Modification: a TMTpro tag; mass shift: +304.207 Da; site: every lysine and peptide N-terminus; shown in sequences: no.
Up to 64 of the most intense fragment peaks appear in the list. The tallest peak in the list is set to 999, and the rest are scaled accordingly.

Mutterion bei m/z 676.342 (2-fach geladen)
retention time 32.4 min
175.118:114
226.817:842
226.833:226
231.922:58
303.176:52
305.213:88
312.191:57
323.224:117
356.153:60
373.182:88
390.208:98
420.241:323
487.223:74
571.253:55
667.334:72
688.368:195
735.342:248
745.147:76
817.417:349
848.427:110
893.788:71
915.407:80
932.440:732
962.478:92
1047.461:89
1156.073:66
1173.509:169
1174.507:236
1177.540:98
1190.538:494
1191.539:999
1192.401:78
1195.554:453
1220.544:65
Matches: {"N[Deamidated]DEALNSQR": "high"}
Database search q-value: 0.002
Observed mass: 1350.669 Da
Order not shown by the fragments: none
Annotation:
175.118 y1
303.176 y2
305.213 intact tag
373.182 y3-NH3
390.208 y3
420.241 b1
487.223 y4-NH3
667.334 p-H2O^2+
688.368 y6
735.342 b4
817.417 y7
848.427 b5
915.407 y8-NH3
932.440 y8
962.478 b6

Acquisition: Digestion was done with trypsin. Instrument for these spectra: Orbitrap Fusion Lumos.